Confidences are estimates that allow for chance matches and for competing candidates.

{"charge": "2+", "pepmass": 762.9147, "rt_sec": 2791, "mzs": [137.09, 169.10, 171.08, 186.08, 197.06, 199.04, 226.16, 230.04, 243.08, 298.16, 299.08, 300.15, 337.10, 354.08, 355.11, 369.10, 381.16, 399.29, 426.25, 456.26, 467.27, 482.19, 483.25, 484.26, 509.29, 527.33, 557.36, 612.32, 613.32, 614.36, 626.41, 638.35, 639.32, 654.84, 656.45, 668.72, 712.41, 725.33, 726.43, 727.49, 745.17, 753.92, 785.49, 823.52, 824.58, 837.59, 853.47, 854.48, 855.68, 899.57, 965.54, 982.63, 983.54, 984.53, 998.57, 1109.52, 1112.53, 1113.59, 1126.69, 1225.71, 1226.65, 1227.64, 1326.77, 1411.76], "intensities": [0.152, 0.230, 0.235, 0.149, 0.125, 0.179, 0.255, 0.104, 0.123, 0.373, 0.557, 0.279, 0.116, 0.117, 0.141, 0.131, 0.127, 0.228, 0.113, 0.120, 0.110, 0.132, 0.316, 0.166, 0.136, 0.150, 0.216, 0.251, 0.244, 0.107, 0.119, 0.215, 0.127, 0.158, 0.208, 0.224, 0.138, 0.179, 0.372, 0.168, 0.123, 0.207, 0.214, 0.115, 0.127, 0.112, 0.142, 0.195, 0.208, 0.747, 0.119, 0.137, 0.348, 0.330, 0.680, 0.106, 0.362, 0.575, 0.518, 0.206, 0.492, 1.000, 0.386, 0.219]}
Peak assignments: a2 171.08, b2 199.04, b3 or y2 298.16, b4-H2O 381.16, y3 or b4 399.29, y4 456.26, b5-H2O 509.29, b5 527.33, y5 557.36, b6 626.41, y6-H2O 638.35, y6 656.45, y13^2 or a7 712.41, precursor-H2O^2 753.92, y7 785.49, y8 899.57, y9 998.57, b11-NH3 or y10-NH3 1109.52, y10 1126.69, y11 1227.64, y12 1326.77
What it could be: {"TPVTQVNEVTGTLR(+10)": 0.99}
PTMs: a heavy SILAC label on R14; Theoretical neutral mass: 1523.8183 Da; Error: -2.3 ppm; Intensity explained: 41%; Bonds covered: 9 of 13; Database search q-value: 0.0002; Protein: Large ribosomal subunit protein mL49 (MRPL49, Q13405); Protein's organism: Homo sapiens; Measured neutral mass: 1523.815 Da

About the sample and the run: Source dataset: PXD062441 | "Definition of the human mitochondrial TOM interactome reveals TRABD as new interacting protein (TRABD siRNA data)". The analysed material came from Homo sapiens. Recorded for this sample: strain: HEK293 Flp-In T-REx; material: whole cell lysate; medium: SILAC DMEM high glucose with 10% dialyzed FBS; time: 72 h after siRNA transfection; silac mix: TRABD siRNA versus non-targeting siRNA. Enzyme: trypsin. Fragmentation: HCD; instrument: Orbitrap Ascend. The fragment scans are low resolution (about ±0.5 m/z).